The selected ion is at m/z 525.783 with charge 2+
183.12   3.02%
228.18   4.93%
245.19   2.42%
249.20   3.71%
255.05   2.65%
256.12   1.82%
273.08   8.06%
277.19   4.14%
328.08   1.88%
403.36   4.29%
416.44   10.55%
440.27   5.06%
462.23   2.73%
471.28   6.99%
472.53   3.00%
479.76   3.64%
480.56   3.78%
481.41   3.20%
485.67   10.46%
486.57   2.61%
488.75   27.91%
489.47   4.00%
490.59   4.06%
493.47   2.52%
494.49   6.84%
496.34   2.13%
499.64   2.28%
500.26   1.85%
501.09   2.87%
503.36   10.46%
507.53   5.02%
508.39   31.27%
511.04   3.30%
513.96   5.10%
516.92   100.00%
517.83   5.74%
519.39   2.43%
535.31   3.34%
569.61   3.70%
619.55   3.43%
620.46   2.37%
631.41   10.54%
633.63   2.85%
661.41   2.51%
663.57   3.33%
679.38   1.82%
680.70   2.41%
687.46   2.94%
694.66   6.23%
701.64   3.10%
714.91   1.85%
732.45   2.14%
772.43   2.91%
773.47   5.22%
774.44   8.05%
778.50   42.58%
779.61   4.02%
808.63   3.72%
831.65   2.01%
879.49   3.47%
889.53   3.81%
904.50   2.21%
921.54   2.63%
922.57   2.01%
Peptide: (cam)-NTFDIAGKK
Probability correct: 80%
Runners-up: nothing close
Measured neutral mass: 1049.551 Da
Interpreted peaks:
631.41 y6
778.50 y7
879.49 y8
273.08 b2
535.31 b4
904.50 b8
255.05 b2-H2O
245.19 a2
516.92 parent-H2O(2+)
779.61 y7 13C

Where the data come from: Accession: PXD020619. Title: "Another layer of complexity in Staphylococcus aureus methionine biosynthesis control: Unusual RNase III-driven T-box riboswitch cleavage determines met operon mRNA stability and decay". Sampled organism(s): Staphylococcus aureus subsp. aureus str. Newman. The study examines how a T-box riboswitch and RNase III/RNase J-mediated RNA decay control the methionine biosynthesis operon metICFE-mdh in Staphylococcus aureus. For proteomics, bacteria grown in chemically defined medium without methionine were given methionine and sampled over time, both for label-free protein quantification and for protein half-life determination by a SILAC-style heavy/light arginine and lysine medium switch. Sample conditions: strain: Newman; material: cells; medium: chemically defined medium without methionine; treatment: methionine addition after methionine deprivation; dose: 10 mM methionine; time: 60 min after methionine addition; method: Orbitrap Elite, label-free. Proteins were proteolysed with trypsin. MS/MS fragmentation: CID. Fragments were measured at unit resolution, so match them within 0.5 m/z.